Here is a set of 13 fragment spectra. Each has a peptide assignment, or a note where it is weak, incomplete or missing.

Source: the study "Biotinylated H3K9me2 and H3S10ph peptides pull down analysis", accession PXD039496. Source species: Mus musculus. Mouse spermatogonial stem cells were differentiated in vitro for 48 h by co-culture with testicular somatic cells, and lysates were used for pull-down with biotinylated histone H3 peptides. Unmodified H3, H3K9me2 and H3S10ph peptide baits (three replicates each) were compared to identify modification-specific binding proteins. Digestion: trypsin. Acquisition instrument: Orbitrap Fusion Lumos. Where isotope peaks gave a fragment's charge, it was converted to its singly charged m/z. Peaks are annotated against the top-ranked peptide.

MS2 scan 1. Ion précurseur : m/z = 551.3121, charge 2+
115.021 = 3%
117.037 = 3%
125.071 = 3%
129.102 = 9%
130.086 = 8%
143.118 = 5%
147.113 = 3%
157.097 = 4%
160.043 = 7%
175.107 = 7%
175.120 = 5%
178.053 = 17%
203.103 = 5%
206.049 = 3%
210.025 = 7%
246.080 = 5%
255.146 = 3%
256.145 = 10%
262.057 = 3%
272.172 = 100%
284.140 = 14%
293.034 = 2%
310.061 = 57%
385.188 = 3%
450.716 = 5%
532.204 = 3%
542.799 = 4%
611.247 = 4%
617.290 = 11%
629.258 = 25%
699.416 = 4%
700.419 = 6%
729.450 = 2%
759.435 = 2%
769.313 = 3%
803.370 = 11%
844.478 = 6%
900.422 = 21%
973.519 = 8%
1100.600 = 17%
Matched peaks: 147.113 is y1, 729.450 is y6, 844.478 is y7, 973.519 is y8, 129.102 is y1-H2O, 130.086 is y1-NH3, 542.799 is parent-NH3^2
Shortlist:
1. KEDLLDQLK - 0.90
Molecular formula: C48H84N12O17; Precursor mass error: +1.7 ppm; Intensity explained: 9%; Backbone bonds with an ion: 4 of 8; Source protein: NF-kappa-B-repressing factor (Nkrf, Q8BY02); Location: 666-674; Protein's organism: Mus musculus

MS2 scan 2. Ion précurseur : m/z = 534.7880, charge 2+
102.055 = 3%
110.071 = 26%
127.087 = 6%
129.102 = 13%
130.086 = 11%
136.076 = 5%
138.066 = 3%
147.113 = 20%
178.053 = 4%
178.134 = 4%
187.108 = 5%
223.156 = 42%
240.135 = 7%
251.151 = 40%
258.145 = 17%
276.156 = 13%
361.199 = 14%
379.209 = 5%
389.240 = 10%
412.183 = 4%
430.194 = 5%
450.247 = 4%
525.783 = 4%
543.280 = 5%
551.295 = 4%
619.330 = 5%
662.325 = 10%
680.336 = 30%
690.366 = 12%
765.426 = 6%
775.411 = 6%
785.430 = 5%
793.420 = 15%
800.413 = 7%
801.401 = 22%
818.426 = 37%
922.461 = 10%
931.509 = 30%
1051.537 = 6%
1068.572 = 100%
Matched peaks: 147.113 is y1, 276.156 is y2, 690.366 is y6, 818.426 is y8, 931.509 is y9, 251.151 is b2, 379.209 is b4, 793.420 is b8, 922.461 is b9, 129.102 is y1-H2O, 130.086 is y1-NH3, 258.145 is y2-H2O, 800.413 is y8-H2O, 801.401 is y8-NH3, 361.199 is b4-H2O, 775.411 is b8-H2O, 223.156 is a2, 765.426 is a8, 525.783 is parent-H2O^2, 1068.572 is parent, 187.108 is internal-SV, 102.055 is imm(E), 110.071 is imm(H)
Shortlist:
1. HIGAVESVEK - 0.55
2. HLKVEADEK - 0.20
3. anything else - 0.25

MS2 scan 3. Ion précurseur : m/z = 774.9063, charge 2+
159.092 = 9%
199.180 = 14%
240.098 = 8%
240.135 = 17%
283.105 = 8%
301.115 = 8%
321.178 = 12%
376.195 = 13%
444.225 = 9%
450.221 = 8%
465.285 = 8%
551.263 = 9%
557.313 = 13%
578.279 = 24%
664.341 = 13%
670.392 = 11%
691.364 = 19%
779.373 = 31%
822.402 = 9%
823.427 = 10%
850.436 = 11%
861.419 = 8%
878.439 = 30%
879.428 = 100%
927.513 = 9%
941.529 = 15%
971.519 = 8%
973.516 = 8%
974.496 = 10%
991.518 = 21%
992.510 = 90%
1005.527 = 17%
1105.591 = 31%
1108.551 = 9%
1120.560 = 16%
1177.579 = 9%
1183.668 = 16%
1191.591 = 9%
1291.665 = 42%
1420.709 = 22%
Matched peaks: 321.178 is y3, 450.221 is y4, 578.279 is y6, 691.364 is y7, 822.402 is y8, 879.428 is y9, 992.510 is y10, 1105.591 is y11, 1291.665 is y12, 1420.709 is y13, 444.225 is b3, 557.313 is b4, 670.392 is b5, 861.419 is y9-H2O, 974.496 is y10-H2O, 240.135 is b2-H2O, 159.092 is imm(W)
Shortlist:
1. KEWLLGMLGAESSK - 0.99
Molecular formula: C69H113N17O21S; Precursor mass error: -2.4 ppm; Intensity explained: 59%; Backbone bonds with an ion: 10 of 13; Source protein: DNA topoisomerase 2-alpha (Top2a, Q01320); Location: 1033-1046; Protein's organism: Mus musculus

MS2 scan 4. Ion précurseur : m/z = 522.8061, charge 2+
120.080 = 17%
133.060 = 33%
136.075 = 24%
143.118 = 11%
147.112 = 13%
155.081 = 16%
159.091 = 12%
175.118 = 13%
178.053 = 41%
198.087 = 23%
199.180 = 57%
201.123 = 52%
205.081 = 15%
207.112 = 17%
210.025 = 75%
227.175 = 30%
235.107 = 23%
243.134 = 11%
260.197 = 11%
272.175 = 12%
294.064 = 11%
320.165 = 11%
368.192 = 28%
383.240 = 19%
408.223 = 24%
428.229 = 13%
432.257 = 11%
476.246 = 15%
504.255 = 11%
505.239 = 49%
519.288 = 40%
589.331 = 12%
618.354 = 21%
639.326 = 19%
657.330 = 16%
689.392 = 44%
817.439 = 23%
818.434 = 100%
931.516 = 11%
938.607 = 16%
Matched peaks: 175.118 is y1, 432.257 is y4, 519.288 is y5, 618.354 is y6, 689.392 is y7, 818.434 is y8, 931.516 is y9, 227.175 is b2, 199.180 is a2
Shortlist:
1. LLEAVSSLGR - 0.99
Molecular formula: C45H81N13O15; Precursor mass error: +0.1 ppm; Intensity explained: 33%; Backbone bonds with an ion: 7 of 9; Source protein: U3 small nucleolar RNA-associated protein 14 homolog B (Utp14b, Q6EJB6); Location: 46-55; Protein's organism: Mus musculus

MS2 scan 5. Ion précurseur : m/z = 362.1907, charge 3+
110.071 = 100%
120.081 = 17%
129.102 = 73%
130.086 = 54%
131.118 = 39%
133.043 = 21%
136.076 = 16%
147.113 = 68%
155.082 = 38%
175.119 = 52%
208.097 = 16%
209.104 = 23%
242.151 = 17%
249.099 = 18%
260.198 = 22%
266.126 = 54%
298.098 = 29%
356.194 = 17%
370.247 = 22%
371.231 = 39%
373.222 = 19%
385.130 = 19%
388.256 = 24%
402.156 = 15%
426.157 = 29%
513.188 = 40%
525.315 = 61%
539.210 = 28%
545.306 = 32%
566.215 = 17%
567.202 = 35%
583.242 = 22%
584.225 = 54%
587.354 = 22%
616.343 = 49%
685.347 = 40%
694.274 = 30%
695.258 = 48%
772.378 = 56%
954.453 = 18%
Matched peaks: 147.113 is y1, 260.198 is y2, 388.256 is y3, 525.315 is y4, 685.347 is y5, 772.378 is y6, 242.151 is b2, 129.102 is y1-H2O, 130.086 is y1-NH3, 370.247 is y3-H2O, 371.231 is y3-NH3, 954.453 is y8-NH3, 385.130 is internal-SC(+57.02)H, 426.157 is internal-C(+57.02)HQ, 513.188 is internal-SC(+57.02)HQ, 110.071 is imm(H), 133.043 is imm(C(cam))
Shortlist:
1. LQASC(+57.02)HQLK - 0.99
Molecular formula: C45H77N15O14S; Precursor mass error: +0.7 ppm; Intensity explained: 51%; Backbone bonds with an ion: 7 of 8; Source protein: Nucleolar protein 6 (Nol6, Q8R5K4); Location: 488-496; Protein's organism: Mus musculus

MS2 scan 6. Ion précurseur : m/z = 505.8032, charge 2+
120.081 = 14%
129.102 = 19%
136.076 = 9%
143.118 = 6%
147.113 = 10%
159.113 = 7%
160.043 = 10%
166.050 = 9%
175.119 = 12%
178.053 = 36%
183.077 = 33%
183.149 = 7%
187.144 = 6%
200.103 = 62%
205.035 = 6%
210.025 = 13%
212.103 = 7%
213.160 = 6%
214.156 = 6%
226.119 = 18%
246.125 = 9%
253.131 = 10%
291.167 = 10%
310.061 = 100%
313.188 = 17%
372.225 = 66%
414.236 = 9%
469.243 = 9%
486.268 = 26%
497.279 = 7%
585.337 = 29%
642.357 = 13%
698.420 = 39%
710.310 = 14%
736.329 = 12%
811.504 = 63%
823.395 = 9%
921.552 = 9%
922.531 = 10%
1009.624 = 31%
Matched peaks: 147.113 is y1, 372.225 is y3, 486.268 is y4, 585.337 is y5, 698.420 is y6, 811.504 is y7, 200.103 is b2, 313.188 is b3, 129.102 is y1-H2O, 469.243 is y4-NH3, 922.531 is y8-NH3, 183.077 is b2-NH3, 212.103 is internal-NP, 213.160 is internal-LV, 226.119 is internal-PQ
Shortlist:
1. AQLLVNPQK - 0.99
Molecular formula: C45H79N13O13; Precursor mass error: -0.2 ppm; Intensity explained: 52%; Backbone bonds with an ion: 6 of 8; Source protein: Origin recognition complex subunit 2 (Orc2, Q60862); Location: 40-48; Protein's organism: Mus musculus

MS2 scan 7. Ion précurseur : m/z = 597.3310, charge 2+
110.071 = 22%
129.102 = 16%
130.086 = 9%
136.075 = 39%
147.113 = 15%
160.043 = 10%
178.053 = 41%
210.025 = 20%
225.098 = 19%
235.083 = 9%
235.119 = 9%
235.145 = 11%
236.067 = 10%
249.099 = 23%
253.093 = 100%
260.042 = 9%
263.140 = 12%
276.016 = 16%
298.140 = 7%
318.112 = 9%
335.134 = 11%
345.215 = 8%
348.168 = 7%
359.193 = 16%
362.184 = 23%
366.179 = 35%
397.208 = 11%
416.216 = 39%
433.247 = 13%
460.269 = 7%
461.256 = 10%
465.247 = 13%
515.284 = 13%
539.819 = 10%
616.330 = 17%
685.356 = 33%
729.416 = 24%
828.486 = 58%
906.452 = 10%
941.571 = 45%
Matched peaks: 147.113 is y1, 359.193 is y3, 416.216 is y4, 515.284 is y5, 616.330 is y6, 729.416 is y7, 828.486 is y8, 941.571 is y9, 539.819 is y10^2, 253.093 is b2, 366.179 is b3, 465.247 is b4, 129.102 is y1-H2O, 130.086 is y1-NH3, 235.083 is b2-H2O, 348.168 is b3-H2O, 225.098 is a2, 110.071 is imm(H)
Shortlist:
1. DHIVLTVGPDK - 0.99
Molecular formula: C53H88N14O17; Precursor mass error: +1.9 ppm; Intensity explained: 58%; Backbone bonds with an ion: 9 of 10; Source protein: Ribosomal oxygenase 2 (Riox2, Q8CD15); Location: 370-380; Protein's organism: Mus musculus

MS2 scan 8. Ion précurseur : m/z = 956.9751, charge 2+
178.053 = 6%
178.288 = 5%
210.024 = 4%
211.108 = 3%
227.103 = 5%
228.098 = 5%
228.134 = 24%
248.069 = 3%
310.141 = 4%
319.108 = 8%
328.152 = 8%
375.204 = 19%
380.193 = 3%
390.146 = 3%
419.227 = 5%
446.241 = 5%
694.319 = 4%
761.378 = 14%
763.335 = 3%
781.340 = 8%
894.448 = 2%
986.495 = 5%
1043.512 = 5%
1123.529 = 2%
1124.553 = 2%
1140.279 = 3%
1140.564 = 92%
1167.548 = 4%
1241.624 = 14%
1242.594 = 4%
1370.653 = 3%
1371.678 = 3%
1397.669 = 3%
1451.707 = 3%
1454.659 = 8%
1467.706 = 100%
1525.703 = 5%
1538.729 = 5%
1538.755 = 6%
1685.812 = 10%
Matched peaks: 761.378 is y7, 986.495 is y9, 1043.512 is y10, 1140.564 is y11, 1370.653 is y13, 1467.706 is y14, 1538.755 is y15, 1685.812 is y16, 228.134 is b2, 375.204 is b3, 446.241 is b4, 1123.529 is y11-NH3, 211.108 is b2-NH3, 227.103 is internal-PE, 310.141 is internal-PET-H2O, 328.152 is internal-PET, 380.193 is internal-PGPQ
Shortlist:
1. VQFAPETPGPQPSAETTR - 0.99
Molecular formula: C83H129N23O29; Precursor mass error: +1.6 ppm; Intensity explained: 74%; Backbone bonds with an ion: 8 of 17; Source protein: Beta-arrestin-2 (Arrb2, Q91YI4); Location: 172-189; Protein's organism: Mus musculus

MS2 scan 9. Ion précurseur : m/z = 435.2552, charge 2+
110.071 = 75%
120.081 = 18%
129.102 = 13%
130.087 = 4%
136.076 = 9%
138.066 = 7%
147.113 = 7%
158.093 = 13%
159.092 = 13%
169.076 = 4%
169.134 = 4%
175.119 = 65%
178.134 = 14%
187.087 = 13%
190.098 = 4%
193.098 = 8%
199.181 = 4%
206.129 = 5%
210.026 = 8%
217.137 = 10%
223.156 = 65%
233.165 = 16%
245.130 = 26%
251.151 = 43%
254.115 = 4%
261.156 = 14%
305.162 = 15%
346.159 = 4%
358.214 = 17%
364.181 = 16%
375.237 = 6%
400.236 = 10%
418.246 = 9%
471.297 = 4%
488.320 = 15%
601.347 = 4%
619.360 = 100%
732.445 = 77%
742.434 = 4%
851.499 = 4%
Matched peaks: 175.119 is y1, 375.237 is y3, 488.320 is y4, 619.360 is y5, 732.445 is y6, 251.151 is b2, 158.093 is y1-NH3, 471.297 is y4-NH3, 601.347 is y5-H2O, 364.181 is b3-H2O, 223.156 is a2, 217.137 is internal-LM-CO, 245.130 is internal-LM, 358.214 is internal-LML, 110.071 is imm(H)
Shortlist:
1. HLMLLSR - 0.99
Molecular formula: C38H68N12O9S; Precursor mass error: +0.6 ppm; Intensity explained: 71%; Backbone bonds with an ion: 5 of 6; Source protein: Replication factor C subunit 1 (Rfc1, P35601); Location: 888-894; Protein's organism: Mus musculus

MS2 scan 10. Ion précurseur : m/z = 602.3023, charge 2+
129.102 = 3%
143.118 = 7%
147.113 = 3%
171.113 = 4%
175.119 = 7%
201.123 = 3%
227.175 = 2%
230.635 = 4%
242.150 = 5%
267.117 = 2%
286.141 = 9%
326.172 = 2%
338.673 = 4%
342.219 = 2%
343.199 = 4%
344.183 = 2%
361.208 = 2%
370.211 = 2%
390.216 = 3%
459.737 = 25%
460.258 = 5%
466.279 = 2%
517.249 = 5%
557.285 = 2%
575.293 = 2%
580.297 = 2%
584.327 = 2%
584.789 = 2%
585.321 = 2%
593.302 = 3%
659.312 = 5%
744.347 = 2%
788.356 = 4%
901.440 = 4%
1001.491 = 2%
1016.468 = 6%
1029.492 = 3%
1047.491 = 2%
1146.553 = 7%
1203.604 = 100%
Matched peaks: 175.119 is y1, 460.258 is y3, 575.293 is y4, 338.673 is y5^2, 459.737 is y7^2, 517.249 is y8^2, 171.113 is b2, 286.141 is b3, 744.347 is b7, 1029.492 is b9, 557.285 is y4-H2O, 659.312 is y5-NH3, 788.356 is y6-NH3, 901.440 is y7-NH3, 1016.468 is y8-NH3, 143.118 is a2, 1001.491 is a9, 593.302 is parent-H2O^2, 1203.604 is parent, 326.172 is internal-LET-H2O, 344.183 is internal-LET
Shortlist:
1. GLDLETDRER - 0.99
Molecular formula: C48H82N16O20; Precursor mass error: +0.8 ppm; Intensity explained: 78%; Backbone bonds with an ion: 6 of 9; Source protein: Putative helicase MOV-10 (Mov10, P23249); Location: 25-34; Protein's organism: Mus musculus

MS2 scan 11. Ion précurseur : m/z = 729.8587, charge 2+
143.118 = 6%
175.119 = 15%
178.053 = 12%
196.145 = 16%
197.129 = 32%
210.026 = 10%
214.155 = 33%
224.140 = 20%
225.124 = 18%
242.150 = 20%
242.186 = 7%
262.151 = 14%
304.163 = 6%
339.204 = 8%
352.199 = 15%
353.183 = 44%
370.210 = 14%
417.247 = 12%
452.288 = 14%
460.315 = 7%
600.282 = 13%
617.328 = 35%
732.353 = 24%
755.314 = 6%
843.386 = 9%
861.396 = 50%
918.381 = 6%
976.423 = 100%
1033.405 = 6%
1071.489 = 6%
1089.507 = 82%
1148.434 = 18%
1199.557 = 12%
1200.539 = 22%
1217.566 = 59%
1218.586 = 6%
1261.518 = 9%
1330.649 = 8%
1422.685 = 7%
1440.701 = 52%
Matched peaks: 175.119 is y1, 304.163 is y2, 417.247 is y3, 617.328 is y5, 732.353 is y6, 861.396 is y7, 976.423 is y8, 1089.507 is y9, 1217.566 is y10, 1330.649 is y11, 242.150 is b2, 370.210 is b3, 843.386 is y7-H2O, 1071.489 is y9-H2O, 1199.557 is y10-H2O, 1200.539 is y10-NH3, 600.282 is y10-H2O^2, 224.140 is b2-H2O, 225.124 is b2-NH3, 352.199 is b3-H2O, 353.183 is b3-NH3, 214.155 is a2
Shortlist:
1. QLQLDEDAELER - 0.99
Molecular formula: C60H99N17O25; Precursor mass error: +2.1 ppm; Intensity explained: 72%; Backbone bonds with an ion: 10 of 11; Source protein: Replication factor C subunit 1 (Rfc1, P35601); Location: 205-216; Protein's organism: Mus musculus

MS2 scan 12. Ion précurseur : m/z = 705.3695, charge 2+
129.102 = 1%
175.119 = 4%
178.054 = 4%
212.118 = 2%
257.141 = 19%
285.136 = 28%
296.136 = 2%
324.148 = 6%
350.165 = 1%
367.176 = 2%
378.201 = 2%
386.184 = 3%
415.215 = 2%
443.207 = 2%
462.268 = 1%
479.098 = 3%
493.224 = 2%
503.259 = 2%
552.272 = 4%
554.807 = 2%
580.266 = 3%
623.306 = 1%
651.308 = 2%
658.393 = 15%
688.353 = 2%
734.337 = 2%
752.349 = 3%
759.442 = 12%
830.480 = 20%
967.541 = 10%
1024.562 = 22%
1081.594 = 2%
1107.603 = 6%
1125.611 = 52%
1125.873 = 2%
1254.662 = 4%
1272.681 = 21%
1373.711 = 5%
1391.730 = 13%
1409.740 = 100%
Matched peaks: 175.119 is y1, 462.268 is y4, 658.393 is y6, 759.442 is y7, 830.480 is y8, 967.541 is y9, 1024.562 is y10, 1125.611 is y11, 1272.681 is y12, 285.136 is b2, 386.184 is b3, 443.207 is b4, 580.266 is b5, 651.308 is b6, 752.349 is b7, 1107.603 is y11-H2O, 1254.662 is y12-H2O, 734.337 is b7-H2O, 257.141 is a2, 415.215 is a4, 552.272 is a5, 623.306 is a6, 1409.740 is parent, 296.136 is internal-TGH, 367.176 is internal-TGHA
Shortlist:
1. HFTGHATPVSSLR - 0.99
Molecular formula: C62H96N20O18; Precursor mass error: +2.3 ppm; Intensity explained: 87%; Backbone bonds with an ion: 9 of 12; Source protein: WD repeat-containing protein 43 (Wdr43, Q6ZQL4); Location: 203-215; Protein's organism: Mus musculus

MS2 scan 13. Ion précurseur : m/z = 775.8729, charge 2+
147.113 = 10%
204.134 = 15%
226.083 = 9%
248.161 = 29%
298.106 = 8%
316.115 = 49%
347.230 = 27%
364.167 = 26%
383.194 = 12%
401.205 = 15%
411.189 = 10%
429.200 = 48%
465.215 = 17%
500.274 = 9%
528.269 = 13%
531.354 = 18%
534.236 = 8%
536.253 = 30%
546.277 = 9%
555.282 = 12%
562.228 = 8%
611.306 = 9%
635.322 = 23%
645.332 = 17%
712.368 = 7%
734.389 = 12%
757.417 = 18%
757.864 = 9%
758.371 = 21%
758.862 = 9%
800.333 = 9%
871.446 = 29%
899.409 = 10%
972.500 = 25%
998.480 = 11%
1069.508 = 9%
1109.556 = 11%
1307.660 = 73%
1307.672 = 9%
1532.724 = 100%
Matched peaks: 147.113 is y1, 204.134 is y2, 364.167 is y3, 465.215 is y4, 536.253 is y5, 635.322 is y6, 734.389 is y7, 871.446 is y8, 972.500 is y9, 1109.556 is y10, 555.282 is y10^2, 1307.660 is y12, 546.277 is y10-H2O^2, 645.332 is y12-H2O^2, 226.083 is b2-H2O, 562.228 is b5-NH3, 800.333 is b7-NH3, 899.409 is b8-NH3, 998.480 is b9-NH3, 1069.508 is b10-NH3
Shortlist:
1. QDPTHTHVVATC(+57.02)GK - 0.99
Molecular formula: C64H103N21O22S; Precursor mass error: +0.3 ppm; Intensity explained: 46%; Backbone bonds with an ion: 11 of 13; Source protein: WD repeat-containing protein 74 (Wdr74, Q8VCG3); Location: 138-151; Protein's organism: Mus musculus